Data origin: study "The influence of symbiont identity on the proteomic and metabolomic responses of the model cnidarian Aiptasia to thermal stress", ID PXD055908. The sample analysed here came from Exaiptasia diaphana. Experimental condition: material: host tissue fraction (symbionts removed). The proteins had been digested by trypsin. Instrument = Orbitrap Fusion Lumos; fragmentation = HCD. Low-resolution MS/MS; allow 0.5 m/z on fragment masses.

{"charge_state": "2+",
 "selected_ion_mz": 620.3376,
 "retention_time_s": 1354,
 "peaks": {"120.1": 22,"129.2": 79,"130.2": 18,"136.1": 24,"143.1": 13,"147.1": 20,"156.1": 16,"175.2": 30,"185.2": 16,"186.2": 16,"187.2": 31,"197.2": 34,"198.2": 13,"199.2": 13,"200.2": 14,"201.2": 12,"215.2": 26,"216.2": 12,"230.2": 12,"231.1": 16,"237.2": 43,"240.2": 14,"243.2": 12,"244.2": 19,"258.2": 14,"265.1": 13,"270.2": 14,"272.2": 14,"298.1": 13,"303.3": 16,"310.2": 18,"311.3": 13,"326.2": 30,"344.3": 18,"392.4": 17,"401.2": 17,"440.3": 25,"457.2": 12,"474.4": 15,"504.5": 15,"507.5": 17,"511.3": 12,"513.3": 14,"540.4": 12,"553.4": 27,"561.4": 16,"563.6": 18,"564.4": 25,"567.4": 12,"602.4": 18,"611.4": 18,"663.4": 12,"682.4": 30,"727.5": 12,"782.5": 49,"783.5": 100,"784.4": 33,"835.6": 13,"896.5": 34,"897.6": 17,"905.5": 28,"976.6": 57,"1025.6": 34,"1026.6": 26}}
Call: LTEITELHQR (prob. 99%)
Formula: C53H90N16O18
Calculated mass: 1238.6619 Da
Share of listed intensity explained: 44%
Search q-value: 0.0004
Measured neutral mass: 1238.661 Da
Fragment matches: [(175.2, "y1"), (187.2, "a2"), (197.2, "b2-H2O"), (215.2, "b2"), (303.3, "y2"), (326.2, "b3-H2O"), (344.3, "b3"), (392.4, "y6²⁺"), (440.3, "y3"), (457.2, "b4"), (513.3, "y8²⁺"), (540.4, "b5-H2O"), (553.4, "y4"), (611.4, "p-H2O²⁺"), (682.4, "y5"), (782.5, "b7-H2O"), (783.5, "y6"), (784.4, "y6 13C"), (896.5, "y7"), (897.6, "y7 13C"), (1025.6, "y8"), (1026.6, "y8 13C")]